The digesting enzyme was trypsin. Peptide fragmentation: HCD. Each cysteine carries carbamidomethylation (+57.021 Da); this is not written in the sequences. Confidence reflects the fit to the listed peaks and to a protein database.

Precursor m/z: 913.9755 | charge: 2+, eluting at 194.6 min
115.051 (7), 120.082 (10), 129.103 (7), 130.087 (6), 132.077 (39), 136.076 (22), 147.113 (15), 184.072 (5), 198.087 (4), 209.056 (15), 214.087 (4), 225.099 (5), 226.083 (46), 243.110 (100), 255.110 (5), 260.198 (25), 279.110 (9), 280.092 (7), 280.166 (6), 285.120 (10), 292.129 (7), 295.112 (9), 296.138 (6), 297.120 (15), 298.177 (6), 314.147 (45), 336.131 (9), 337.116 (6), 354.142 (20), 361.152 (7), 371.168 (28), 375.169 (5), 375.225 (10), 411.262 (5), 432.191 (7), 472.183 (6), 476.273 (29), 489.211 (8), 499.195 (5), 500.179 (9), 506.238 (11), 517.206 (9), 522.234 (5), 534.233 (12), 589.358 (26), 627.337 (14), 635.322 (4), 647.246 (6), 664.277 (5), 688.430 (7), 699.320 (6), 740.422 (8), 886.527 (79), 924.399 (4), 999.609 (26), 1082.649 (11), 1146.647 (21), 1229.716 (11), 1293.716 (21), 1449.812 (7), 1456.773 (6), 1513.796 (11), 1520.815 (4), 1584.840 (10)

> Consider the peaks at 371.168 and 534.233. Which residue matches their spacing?
Between the peaks lies a gap of 163.065, matching tyrosine (Y), for which the residue mass is 163.063.

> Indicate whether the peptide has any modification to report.
Yes, namely oxidation on M7.

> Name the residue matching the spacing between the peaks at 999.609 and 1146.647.
The gap is 147.038, which matches methionine (M) with oxidation, residue mass 147.035.

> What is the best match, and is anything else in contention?
1) NQAGYFM[Oxidation]LPTVITDIK: secure, 99%

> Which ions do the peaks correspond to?
120.08,Imm-F
129.10,y1-H2O
130.09,y1-NH3
136.08,Imm-Y
147.11,y1
225.10,b2-H2O
226.08,b2-NH3
243.11,b2
260.20,y2
280.17,internal PTV-H2O
292.13,internal AGY
295.11,internal FM[Oxidation]
296.14,b3-H2O
297.12,b3-NH3
298.18,internal PTV
314.15,b3
354.14,b4-NH3
371.17,b4
375.23,y3
411.26,internal LPTV
476.27,y4
506.24,a5
517.21,b5-NH3
534.23,b5
589.36,y5
627.34,internal PTVITD
664.28,b6-NH3
688.43,y6
886.53,y8
924.40,b8-NH3
999.61,y9
1082.65,y10-CH4SO
1146.65,y10
1229.72,y11-CH4SO
1293.72,y11
1449.81,y13-CH4SO
1456.77,y12
1513.80,y13
1584.84,y14

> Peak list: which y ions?
y1, y2, y3, y4, y5, y6, y8, y9, y10, y11, y12, y13 and y14.

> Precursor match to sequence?
The calculated m/z equals 913.9715; accordingly, the error equals +4.4 ppm.